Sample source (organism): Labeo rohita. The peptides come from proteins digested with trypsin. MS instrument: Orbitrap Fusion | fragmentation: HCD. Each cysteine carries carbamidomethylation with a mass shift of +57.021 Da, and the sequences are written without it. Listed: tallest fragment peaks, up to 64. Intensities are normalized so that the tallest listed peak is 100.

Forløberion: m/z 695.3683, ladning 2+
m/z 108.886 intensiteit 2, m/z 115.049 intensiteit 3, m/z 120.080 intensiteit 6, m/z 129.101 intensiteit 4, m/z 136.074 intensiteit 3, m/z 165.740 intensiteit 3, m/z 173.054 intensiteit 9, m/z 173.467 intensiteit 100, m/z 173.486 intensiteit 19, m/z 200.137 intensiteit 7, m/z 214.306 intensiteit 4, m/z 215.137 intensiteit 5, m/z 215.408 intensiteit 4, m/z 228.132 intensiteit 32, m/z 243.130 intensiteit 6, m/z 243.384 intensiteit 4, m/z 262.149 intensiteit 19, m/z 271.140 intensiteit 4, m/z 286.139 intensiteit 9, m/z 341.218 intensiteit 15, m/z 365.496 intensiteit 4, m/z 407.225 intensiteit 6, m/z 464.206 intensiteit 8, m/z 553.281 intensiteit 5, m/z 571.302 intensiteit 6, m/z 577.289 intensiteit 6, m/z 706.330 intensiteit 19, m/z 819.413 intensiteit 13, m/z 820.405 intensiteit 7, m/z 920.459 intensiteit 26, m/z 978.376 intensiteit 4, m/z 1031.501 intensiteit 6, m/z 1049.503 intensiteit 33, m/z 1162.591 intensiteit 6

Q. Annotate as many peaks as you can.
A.
262.149 y2
464.206 y4
577.289 y5
706.330 y6
819.413 y7
920.459 y8
1049.503 y9
1162.591 y10
115.049 b1
228.132 b2
341.218 b3
571.302 b5
1031.501 y9-H2O
200.137 a2
215.137 internal TL
243.130 internal LE

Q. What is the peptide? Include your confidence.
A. (+43.01)-ALLETLELSDSR
P(correct): 0.85

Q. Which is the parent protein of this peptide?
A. Neutral alpha-glucosidase AB (ROHU_005566, A0A498N589), residues 962 to 973.

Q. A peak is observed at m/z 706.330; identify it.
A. m/z 706.330: y6, the last 6 residues (ELSDSR), charge 1+.